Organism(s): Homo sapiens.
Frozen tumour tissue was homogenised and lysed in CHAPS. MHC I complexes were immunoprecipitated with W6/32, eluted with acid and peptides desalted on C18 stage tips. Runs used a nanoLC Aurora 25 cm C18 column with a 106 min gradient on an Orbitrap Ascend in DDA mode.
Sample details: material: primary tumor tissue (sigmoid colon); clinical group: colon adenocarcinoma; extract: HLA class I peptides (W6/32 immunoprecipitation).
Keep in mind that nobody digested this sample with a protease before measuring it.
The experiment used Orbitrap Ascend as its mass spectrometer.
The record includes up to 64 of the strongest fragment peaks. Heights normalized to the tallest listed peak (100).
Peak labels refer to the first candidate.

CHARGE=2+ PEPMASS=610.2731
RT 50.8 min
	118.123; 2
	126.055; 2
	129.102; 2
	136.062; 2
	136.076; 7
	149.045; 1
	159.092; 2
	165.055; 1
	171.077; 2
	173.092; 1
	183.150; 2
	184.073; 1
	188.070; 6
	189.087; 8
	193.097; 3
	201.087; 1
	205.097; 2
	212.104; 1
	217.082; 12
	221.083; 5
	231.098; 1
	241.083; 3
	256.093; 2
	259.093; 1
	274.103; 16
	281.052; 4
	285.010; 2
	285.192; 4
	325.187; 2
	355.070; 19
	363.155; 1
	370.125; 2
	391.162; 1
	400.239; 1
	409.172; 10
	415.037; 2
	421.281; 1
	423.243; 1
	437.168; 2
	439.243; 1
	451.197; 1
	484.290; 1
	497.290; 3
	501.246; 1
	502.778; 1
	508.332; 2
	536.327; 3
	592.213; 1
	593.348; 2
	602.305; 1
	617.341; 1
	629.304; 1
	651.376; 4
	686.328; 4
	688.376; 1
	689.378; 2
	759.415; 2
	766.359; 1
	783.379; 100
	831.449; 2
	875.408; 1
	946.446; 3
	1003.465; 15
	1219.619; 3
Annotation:
y3 501.246
y4 629.304
y5 686.328
y6 783.379
y7 946.446
y8 1003.465
b2 217.082
b3 274.103
b4 437.168
b8 875.408
y6-NH3 766.359
b3-H2O 256.093
a2 189.087
a4 409.172
internal PGQR 439.243
internal PGQRY 602.305
Imm-Y 136.076
Top hit: SEGYPGQRYY
ID confidence: 0.99
PTMs: none
Molecular formula: C55H74N14O18
Precursor error: +0.9 ppm
Backbone bonds with an ion: 7 of 9
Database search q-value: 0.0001
From protein: Serine hydroxymethyltransferase, cytosolic (SHMT1, P34896)
Protein positions: 74-83
Measured neutral mass: 1218.532 Da